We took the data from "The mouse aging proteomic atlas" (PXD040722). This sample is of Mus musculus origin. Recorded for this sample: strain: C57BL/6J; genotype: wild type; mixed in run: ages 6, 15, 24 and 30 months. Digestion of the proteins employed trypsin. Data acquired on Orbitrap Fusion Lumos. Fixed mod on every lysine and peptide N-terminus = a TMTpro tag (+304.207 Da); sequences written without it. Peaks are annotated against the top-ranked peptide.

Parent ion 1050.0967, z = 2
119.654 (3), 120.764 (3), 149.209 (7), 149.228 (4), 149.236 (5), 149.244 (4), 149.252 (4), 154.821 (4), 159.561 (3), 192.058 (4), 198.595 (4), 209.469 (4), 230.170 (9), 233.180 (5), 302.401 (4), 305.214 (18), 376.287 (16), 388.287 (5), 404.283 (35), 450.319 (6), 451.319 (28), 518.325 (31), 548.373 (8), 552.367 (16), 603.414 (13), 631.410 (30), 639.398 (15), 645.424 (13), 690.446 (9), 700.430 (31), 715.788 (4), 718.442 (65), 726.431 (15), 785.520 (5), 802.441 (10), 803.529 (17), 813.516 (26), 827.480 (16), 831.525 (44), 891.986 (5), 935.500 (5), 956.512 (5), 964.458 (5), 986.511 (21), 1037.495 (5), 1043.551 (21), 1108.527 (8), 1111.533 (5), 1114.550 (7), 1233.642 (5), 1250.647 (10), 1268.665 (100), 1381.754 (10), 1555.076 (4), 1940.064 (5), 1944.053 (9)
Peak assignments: intact tag = 305.21, a1 = 376.29, b1 = 404.28, y1 = 451.32, b2 = 518.33, y2 = 552.37, a3 = 603.41, b3 = 631.41, y3 = 639.40, a4 = 690.45, b4-H2O = 700.43, b4 = 718.44, y4 = 726.43, a5 = 803.53, b5-H2O = 813.52, y5 = 827.48, b5 = 831.53, y6 = 956.51, y7 = 1043.55, y9-H2O = 1250.65, y9 = 1268.67, y10 = 1381.75
Call: VNLSIPQSETSSTK
Confidence: near certain
Runners-up: none
Theoretical neutral mass: 2098.1767 Da
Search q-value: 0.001
Protein: AMP deaminase 1 (Ampd1, Q3V1D3)
Position in protein: 80-93
Organism: Mus musculus
Residues the ladder does not order: P6-Q7